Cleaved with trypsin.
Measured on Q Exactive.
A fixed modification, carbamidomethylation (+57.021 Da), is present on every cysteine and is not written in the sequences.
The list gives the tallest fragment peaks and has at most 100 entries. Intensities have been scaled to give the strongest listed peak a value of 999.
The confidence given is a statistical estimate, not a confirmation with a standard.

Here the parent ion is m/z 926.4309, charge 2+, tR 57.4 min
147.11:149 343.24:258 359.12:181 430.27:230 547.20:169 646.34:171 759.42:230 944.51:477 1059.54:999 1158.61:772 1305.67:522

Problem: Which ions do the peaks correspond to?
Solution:
  147.11 y1
  343.24 y3
  430.27 y4
  646.34 y6
  759.42 y7
  944.51 y9
  1059.54 y10
  1158.61 y11
  1305.67 y12
  547.20 b5
  359.12 DNE internal

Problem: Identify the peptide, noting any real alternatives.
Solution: STDNEFVDGQISESPVK
Posterior probability: 99%

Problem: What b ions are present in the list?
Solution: b5.